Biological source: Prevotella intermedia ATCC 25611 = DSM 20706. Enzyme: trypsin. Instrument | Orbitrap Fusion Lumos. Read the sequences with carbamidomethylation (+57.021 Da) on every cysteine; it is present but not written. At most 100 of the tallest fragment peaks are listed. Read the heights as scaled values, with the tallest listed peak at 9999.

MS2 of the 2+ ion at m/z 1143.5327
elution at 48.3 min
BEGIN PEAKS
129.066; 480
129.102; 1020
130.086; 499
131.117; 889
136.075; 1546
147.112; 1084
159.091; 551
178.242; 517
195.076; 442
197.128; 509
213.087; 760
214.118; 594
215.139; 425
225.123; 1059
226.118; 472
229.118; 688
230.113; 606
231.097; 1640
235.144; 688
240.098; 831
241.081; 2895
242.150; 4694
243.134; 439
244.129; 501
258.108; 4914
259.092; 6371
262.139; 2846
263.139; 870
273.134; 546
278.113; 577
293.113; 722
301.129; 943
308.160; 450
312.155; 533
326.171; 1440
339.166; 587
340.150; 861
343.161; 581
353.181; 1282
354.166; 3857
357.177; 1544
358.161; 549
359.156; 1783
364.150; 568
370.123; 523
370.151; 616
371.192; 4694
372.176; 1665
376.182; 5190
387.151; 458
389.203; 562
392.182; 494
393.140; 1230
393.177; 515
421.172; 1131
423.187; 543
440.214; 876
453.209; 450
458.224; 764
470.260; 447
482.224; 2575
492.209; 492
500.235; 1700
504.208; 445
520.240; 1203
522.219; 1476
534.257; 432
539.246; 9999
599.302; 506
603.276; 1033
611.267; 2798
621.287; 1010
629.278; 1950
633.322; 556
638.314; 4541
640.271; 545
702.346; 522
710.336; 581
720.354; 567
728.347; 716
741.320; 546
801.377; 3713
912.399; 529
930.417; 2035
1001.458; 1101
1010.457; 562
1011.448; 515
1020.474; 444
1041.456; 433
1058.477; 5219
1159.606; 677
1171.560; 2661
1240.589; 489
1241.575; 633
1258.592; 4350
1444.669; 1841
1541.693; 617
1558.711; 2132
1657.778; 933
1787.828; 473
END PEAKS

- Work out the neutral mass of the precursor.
  That works out to 2285.051 Da: (m/z − 1.00728) × 2.

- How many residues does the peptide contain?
  Residue count: 19.

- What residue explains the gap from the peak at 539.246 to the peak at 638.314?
  Here the gap is 99.068, a match for valine (V) with its residue mass of 99.068.

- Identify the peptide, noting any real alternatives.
  EELQEVNWSLGAEYVYNDK
Probability: 0.99

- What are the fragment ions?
  * 539.25 = y4
* 259.09 = b2
* 1058.48 = y9
* 376.18 = y3
* 258.11 = int. QE
* 242.15 = int. LQ
* 371.19 = int. ELQ
* 638.31 = y5
* 1258.59 = y11
* 354.17 = b3-H2O
* 801.38 = y6
* 241.08 = b2-H2O
* 262.14 = y2
* 611.27 = b5-H2O
* 1171.56 = y10
* 482.22 = b4-H2O
* 1558.71 = y13
* 930.42 = y7
* 629.28 = b5
* 1444.67 = y12
* 359.16 = y3-NH3
* 500.24 = b4
* 372.18 = b3
* 231.10 = a2
* 136.08 = imm(Y)
* 357.18 = int. QEV
* 522.22 = y4-NH3
* 353.18 = int. ELQ-H2O
* 393.14 = int. YND
* 421.17 = int. GAEY
* 1001.46 = y8
* 147.11 = y1
* 225.12 = int. EL-H2O
* 129.10 = y1-H2O
* 621.29 = y5-NH3
* 301.13 = int. NW
* 1657.78 = y14
* 263.14 = int. YV
* 240.10 = int. QE-H2O
* 293.11 = int. EY
* 728.35 = b6
* 229.12 = int. EV
* 235.14 = int. YV-CO
* 1241.58 = y11-NH3
* 1541.69 = y13-NH3
* 230.11 = int. QE-CO
* 214.12 = int. VN
* 339.17 = int. QEV-H2O
* 343.16 = int. EVN
* 710.34 = b6-H2O
* 278.11 = int. YN
* 364.15 = int. AEY
* 1010.46 = b8-H2O
* 159.09 = imm(W)
* 273.13 = int. NW-CO
* 1011.45 = b8-NH3
* 244.13 = y2-H2O
* 130.09 = y1-NH3
* 392.18 = int. EYV
* 492.21 = int. VYND
* 1240.59 = y11-H2O
* 129.07 = int. GA
* 470.26 = int. LQEV
* 243.13 = int. EL
* 1041.46 = y9-NH3
* 215.14 = int. EL-CO

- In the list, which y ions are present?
  y1, y2, y3, y4, y5, y6, y7, y8, y9, y10, y11, y12, y13 and y14.

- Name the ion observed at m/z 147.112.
  mz=147.112; ion=y1; description=the last residue (K), charge 1+

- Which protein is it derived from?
  Type IX secretion system protein PorV domain-containing protein (CTM53_03935, A0A2G9IGI5), residues 305 to 323 (not unique: other genes encoding it, 9).